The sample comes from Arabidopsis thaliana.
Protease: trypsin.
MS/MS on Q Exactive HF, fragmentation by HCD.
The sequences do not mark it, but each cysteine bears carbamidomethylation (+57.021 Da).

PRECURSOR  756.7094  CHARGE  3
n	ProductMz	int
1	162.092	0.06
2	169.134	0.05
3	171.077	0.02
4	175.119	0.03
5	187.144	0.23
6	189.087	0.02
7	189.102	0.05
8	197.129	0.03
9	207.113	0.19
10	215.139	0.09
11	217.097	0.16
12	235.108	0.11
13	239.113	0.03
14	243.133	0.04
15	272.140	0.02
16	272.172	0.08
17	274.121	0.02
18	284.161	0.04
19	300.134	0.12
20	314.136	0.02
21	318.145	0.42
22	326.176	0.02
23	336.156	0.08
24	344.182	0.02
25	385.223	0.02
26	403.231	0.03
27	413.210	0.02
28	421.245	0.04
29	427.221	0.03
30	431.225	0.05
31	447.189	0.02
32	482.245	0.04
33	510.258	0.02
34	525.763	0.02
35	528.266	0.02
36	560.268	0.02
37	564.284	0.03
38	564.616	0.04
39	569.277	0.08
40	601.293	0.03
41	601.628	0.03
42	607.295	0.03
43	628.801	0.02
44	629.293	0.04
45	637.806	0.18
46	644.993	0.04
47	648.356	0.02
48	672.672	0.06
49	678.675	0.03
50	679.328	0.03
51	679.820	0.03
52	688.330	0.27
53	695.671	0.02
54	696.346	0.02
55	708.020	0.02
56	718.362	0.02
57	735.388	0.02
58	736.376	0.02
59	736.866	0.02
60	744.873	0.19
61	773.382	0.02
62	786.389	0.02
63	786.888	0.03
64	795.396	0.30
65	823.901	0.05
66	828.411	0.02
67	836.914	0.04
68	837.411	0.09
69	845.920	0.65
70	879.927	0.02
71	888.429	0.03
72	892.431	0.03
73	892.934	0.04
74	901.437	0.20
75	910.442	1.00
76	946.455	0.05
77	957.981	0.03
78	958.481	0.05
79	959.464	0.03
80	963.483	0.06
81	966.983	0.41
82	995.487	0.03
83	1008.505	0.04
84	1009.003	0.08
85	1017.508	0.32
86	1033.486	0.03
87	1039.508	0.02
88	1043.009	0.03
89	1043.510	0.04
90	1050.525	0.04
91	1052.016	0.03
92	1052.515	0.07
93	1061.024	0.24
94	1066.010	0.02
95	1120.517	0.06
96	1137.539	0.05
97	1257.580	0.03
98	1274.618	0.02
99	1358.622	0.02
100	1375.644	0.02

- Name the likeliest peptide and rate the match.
  * FSTIETTLTHSSPMSYGRPR [confident]

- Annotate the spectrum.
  {"y1 +R": 175.12, "y2 +P": 272.17, "y5 +YGR": 648.36, "y6 +S": 735.39, "y8 +PM": 963.48, "y8++": 482.25, "y9++ +S": 525.76, "y10 +S": 1137.54, "y10++": 569.28, "y11 +H": 1274.62, "y11++": 637.81, "y12 +T": 1375.64, "y12++": 688.33, "y13++ +L": 744.87, "y14++ +T": 795.40, "y15++ +T": 845.92, "y16++ +E": 910.44, "y17++ +I": 966.98, "y17+++": 644.99, "y18++ +T": 1017.51, "y18+++": 678.68, "y19++ +S": 1061.02, "b2 +FS": 235.11, "b3 +T": 336.16, "b6 +IET": 679.33, "y6-NH3": 718.36, "y8-NH3": 946.46, "y9-NH3": 1033.49, "y10-NH3": 1120.52, "y11-NH3": 1257.58, "y11-H2O++": 628.80, "y11-NH3++": 629.29, "y12-NH3": 1358.62, "y12-NH3++": 679.82, "y14-H2O++": 786.39, "y14-NH3++": 786.89, "y15-H2O++": 836.91, "y15-NH3++": 837.41, "y16-H2O++": 901.44, "y17-H2O++": 957.98, "y18-H2O++": 1008.51, "y18-NH3++": 1009.00, "y19-H2O++": 1052.02, "y19-NH3++": 1052.52, "b2-H2O": 217.10, "b3-H2O": 318.15, "b4-H2O": 431.23, "b5-H2O": 560.27, "a2": 207.11, "ST-H2O internal": 171.08, "TI-CO internal": 187.14, "ST internal": 189.09, "TI-H2O internal": 197.13, "TI internal": 215.14, "TH internal": 239.11, "IE internal": 243.13, "TIE internal": 344.18, "y17-H2O++ isotope": 958.48}